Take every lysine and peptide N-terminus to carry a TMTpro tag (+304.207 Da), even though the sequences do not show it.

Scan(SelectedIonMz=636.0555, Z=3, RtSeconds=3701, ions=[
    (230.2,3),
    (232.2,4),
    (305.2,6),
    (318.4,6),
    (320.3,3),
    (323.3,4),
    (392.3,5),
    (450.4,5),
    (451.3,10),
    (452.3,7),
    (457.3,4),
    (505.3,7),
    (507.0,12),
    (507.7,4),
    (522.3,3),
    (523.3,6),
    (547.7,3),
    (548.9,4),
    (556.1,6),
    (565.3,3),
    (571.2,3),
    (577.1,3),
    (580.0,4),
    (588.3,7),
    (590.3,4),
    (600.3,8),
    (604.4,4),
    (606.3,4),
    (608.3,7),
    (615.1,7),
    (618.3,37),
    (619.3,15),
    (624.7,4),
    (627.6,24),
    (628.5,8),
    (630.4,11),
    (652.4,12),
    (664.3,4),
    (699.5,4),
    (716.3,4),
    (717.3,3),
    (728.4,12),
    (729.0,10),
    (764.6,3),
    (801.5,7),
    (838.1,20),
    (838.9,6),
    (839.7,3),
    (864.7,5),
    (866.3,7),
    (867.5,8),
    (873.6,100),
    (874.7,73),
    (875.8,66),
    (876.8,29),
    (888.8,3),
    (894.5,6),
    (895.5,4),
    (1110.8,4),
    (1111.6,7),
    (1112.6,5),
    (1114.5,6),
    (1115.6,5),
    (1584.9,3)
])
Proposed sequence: FAELEKEK [99%]
Calculated monoisotopic mass: 1905.1393 Da | Error: +2.8 ppm | Intensity explained: 16% | Cleavages seen: 4 of 7 | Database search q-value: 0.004 | Protein: Large ribosomal subunit protein uL15 (RpL27A, P41092) | Location: 88-95 | Neutral mass: 1905.145 Da | Order not shown by the fragments: F1-A2, L4-E5, K6-E7
Fragment assignments:
ion	m/z
y_1	451.3
b_2-H2O	505.3
y_3++	507.0
b_2	523.3
y_5++	627.6
prec-H2O+++	630.4
b_3	652.4
b_7++ or y_7++	728.4
b_5	894.5
b_5 isotope	895.5

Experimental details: Sample origin: Drosophila melanogaster. The sample: material: larval brain; extract: streptavidin pull-down of biotinylated proteins. The proteins underwent trypsin digestion. Acquired on Orbitrap Fusion Lumos with CID. Low-resolution MS/MS; allow 0.5 m/z on fragment masses.